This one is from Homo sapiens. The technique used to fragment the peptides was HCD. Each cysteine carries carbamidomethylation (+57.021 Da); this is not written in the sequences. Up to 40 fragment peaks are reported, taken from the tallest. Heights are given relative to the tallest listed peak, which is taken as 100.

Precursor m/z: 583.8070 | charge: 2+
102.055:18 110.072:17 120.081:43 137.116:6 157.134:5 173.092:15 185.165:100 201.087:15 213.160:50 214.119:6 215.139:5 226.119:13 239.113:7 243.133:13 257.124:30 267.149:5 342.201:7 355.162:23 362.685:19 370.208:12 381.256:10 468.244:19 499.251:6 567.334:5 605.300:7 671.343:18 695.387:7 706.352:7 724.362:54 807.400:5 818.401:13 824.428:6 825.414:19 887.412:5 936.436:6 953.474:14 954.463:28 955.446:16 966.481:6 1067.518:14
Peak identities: 257.12 is y2, 370.21 is y3, 499.25 is y4, 724.36 is y6, 362.69 is y6^2, 825.41 is y7, 954.46 is y8, 213.16 is b2, 342.20 is b3, 102.06 is y1-H2O, 239.11 is y2-H2O, 706.35 is y6-H2O, 807.40 is y7-H2O, 936.44 is y8-H2O, 185.17 is a2, 215.14 is int(LE-CO), 226.12 is int(PQ), 243.13 is int(LE), 355.16 is int(PQE), 468.24 is int(PQEI), 605.30 is int(PQEIH), 110.07 is H immonium
Candidates, best first:
1. VLETPQEIHT (prob. 99%)
Formula: C51H83N13O18; Monoisotopic mass: 1165.5979 Da; Precursor mass error: +1.3 ppm; Share of listed intensity explained: 69%; Bonds covered: 6 of 9; Protein: RNA cytidine acetyltransferase (NAT10, Q9H0A0); Residues: 663-672; Taxon: Homo sapiens; Neutral mass: 1165.599 Da